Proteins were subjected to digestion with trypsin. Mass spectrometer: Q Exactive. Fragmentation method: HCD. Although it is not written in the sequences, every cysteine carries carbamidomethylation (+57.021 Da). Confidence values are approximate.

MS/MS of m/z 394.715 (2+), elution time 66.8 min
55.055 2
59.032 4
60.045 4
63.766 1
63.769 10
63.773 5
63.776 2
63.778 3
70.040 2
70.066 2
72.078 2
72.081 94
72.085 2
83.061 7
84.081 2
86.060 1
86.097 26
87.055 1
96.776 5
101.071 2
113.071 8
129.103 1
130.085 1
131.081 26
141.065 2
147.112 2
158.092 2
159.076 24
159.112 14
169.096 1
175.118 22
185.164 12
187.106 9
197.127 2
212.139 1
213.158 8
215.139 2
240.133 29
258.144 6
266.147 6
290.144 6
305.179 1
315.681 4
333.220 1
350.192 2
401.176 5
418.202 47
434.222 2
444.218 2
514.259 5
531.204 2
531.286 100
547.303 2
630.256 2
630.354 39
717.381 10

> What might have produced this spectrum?
  ASVLQDR	99%

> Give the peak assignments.
175.118 is y1, 290.144 is y2, 418.202 is y3, 531.286 is y4, 266.147 is y4^2, 630.354 is y5, 315.681 is y5^2, 717.381 is y6, 159.076 is b2, 258.144 is b3, 158.092 is y1-NH3, 401.176 is y3-NH3, 514.259 is y4-NH3, 350.192 is y6-H2O^2, 141.065 is b2-H2O, 240.133 is b3-H2O, 131.081 is a2, 159.112 is int. SV-CO, 169.096 is int. SV-H2O, 185.164 is int. VL-CO, 187.106 is int. SV, 213.158 is int. VL, 60.045 is Imm-S, 72.081 is Imm-V, 86.097 is Imm-L/I, 101.071 is Imm-Q

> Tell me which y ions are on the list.
y1, y2, y3, y4, y5 and y6.

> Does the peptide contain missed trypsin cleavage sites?
Missed sites: 0.